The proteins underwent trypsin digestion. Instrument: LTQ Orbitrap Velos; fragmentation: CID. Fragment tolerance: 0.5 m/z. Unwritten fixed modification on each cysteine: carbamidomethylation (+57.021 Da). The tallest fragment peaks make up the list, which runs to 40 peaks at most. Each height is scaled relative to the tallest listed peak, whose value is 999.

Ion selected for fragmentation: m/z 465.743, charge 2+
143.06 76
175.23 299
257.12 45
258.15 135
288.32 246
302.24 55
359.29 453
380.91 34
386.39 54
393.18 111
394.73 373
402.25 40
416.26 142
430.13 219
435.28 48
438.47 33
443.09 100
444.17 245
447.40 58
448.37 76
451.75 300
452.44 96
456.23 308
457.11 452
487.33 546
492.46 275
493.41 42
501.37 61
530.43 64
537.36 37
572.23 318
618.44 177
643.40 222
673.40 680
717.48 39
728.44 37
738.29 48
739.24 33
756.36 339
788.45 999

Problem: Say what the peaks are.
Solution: 175.23 is y1+, 288.32 is y2+, 359.29 is y3+, 487.33 is y4+, 673.40 is y5+, 788.45 is y6+, 394.73 is y6++, 430.13 is y7++, 143.06 is b2+, 258.15 is b3+, 444.17 is b4+, 572.23 is b5+, 643.40 is b6+, 756.36 is b7+, 416.26 is a4+, 728.44 is a7+, 457.11 is precursor-H2O++

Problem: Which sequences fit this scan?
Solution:
  AADWQAIR (prob. 0.99)